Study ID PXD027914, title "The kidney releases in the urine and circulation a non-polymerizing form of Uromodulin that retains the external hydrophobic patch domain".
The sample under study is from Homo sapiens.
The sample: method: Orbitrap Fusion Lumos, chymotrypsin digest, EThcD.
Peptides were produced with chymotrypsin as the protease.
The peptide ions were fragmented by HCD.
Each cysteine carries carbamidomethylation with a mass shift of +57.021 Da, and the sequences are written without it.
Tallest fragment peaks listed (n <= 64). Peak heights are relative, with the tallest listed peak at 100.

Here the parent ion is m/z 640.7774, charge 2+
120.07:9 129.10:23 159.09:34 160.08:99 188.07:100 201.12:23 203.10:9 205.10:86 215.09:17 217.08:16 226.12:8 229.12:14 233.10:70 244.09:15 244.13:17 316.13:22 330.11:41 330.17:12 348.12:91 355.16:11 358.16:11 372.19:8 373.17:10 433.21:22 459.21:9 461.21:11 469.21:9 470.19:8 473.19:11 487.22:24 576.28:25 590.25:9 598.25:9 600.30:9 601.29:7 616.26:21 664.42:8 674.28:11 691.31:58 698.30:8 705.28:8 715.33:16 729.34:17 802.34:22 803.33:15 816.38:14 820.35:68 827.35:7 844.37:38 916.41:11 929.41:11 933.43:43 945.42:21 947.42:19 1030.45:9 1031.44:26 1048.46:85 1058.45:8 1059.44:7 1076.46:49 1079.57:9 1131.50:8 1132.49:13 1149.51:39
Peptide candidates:
1) MTDLEDKNEW (near certain)
Mods: none
Theoretical neutral mass: 1279.5391 Da
Precursor mass error: +0.9 ppm
Backbone bonds with an ion: 8 of 9
From protein: Vesicular integral-membrane protein VIP36 (LMAN2, Q12907)
Specificity: one end was not made by the enzyme
Fragment assignments: imm. W at 159.09 | internal-DL-28 at 201.12 | y1 at 205.10 | b2-18 at 215.09 | internal-TD at 217.08 | internal-DL at 229.12 | b2 at 233.10 | internal-NE at 244.09 | internal-DK at 244.13 | y2-18 at 316.13 | b3-18 at 330.11 | internal-TDL at 330.17 | b3 at 348.12 | internal-EDK-18 at 355.16 | internal-DLE at 358.16 | internal-KNE at 372.19 | internal-EDK at 373.17 | a4 at 433.21 | internal-TDLE at 459.21 | b4 at 461.21 | internal-DLED at 473.19 | internal-EDKN at 487.22 | y4 at 576.28 | b5 at 590.25 | y5-17 at 674.28 | y5 at 691.31 | b6 at 705.28 | y6-18 at 802.34 | y6-17 at 803.33 | y6 at 820.35 | y7-17 at 916.41 | b8-18 at 929.41 | y7 at 933.43 | b8 at 947.42 | y8-18 at 1030.45 | y8-17 at 1031.44 | y8 at 1048.46 | b9-18 at 1058.45 | b9-17 at 1059.44 | b9 at 1076.46 | y9-18 at 1131.50 | y9-17 at 1132.49 | y9 at 1149.51